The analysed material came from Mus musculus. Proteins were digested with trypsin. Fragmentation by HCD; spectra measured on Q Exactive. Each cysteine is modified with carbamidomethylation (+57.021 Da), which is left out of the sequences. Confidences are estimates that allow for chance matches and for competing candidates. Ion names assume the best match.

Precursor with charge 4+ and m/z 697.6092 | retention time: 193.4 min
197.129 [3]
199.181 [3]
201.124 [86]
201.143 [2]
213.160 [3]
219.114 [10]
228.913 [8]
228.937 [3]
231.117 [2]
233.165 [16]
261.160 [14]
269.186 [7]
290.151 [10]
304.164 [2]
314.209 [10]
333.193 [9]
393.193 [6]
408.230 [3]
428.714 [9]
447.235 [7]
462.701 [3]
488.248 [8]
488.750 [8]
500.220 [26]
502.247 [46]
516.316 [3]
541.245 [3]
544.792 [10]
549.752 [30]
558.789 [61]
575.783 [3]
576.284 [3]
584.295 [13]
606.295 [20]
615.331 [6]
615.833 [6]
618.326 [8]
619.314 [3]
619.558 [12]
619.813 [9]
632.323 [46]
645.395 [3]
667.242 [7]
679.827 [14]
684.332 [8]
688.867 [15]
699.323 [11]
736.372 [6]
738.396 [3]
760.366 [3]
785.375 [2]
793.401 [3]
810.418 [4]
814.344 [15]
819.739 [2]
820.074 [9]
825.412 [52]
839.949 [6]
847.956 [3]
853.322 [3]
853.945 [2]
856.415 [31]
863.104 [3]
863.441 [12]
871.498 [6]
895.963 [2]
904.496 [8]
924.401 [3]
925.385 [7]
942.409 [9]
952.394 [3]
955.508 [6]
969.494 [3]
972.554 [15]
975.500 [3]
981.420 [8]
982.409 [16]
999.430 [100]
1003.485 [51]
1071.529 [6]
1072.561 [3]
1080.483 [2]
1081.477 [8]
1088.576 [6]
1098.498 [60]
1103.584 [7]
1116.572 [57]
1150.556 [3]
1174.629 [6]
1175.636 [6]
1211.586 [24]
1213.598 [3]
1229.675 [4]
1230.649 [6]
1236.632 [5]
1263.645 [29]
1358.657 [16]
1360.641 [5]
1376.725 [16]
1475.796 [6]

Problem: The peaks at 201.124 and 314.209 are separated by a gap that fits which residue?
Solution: Gap 113.085: leucine or isoleucine (L/I), residue mass 113.084.

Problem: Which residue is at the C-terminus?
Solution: The residue is lysine (K).

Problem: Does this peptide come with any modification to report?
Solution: Modifications to report: none.

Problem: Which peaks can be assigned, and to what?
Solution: 333.193 y2 +WK; 447.235 y3 +N; 584.295 y4 +H; 699.323 y5 +D; 814.344 y6 +D; 942.409 y7 +Q; 999.430 y8 +G; 500.220 y8^2; 1098.498 y9 +V; 549.752 y9^2; 1211.586 y10 +L; 606.295 y10^2; 1358.657 y11 +F; 679.827 y11^2; 736.372 y12^2 +L; 825.412 y21^3; 863.104 y22^3 +I; 201.124 b2 +SL; 314.209 b3 +I; 924.401 y7-18; 925.385 y7-17; 462.701 y7-18^2; 981.420 y8-18; 982.409 y8-17; 1080.483 y9-18; 1081.477 y9-17; 541.245 y9-17^2; 197.129 PV internal; 213.160 LV internal; 219.114 AF internal; 233.165 FL-28 internal; 261.160 FL internal; 408.230 FLF internal; 684.332 PVERSD internal

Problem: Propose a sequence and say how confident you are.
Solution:
#1 SLIPVERSDTAFLFLVGQDDHNWK 0.99

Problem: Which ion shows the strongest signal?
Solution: m/z 999.430, ion y8, the last 8 residues (GQDDHNWK), charge 1+.

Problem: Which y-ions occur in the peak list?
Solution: y2, y3, y4, y5, y6, y7, y8, y9, y10, y11, y12, y21 and y22.

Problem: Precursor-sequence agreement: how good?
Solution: Expected m/z 697.6080; deviation +1.8 ppm.

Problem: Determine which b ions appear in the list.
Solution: b2 and b3.